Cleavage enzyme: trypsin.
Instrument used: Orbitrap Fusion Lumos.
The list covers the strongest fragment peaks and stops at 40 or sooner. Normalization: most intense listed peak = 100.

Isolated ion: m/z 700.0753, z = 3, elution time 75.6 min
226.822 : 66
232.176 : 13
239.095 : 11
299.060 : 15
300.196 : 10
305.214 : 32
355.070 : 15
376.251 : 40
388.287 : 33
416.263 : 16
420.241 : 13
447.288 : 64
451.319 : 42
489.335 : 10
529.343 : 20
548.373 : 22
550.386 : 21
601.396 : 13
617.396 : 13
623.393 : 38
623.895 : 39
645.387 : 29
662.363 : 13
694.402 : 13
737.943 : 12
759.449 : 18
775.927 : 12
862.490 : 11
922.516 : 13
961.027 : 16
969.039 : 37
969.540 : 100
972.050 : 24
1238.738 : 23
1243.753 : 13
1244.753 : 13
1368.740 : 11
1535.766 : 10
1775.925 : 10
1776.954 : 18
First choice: [+304.2071]-ALQLGIEASNINPK[+304.2071] and a sodium ion in place of a proton (+21.982 Da), position not fixed by the fragments
Estimated confidence: 40%
Not ruled out: nothing close
Marked peaks: whole tag (305.21) | b1 (376.25) | y1 (451.32) | b2 (489.34) | y2 (548.37) | b3 (617.40) | y3-17 (645.39) | precursor-17^3 (694.40) | y10 (1368.74)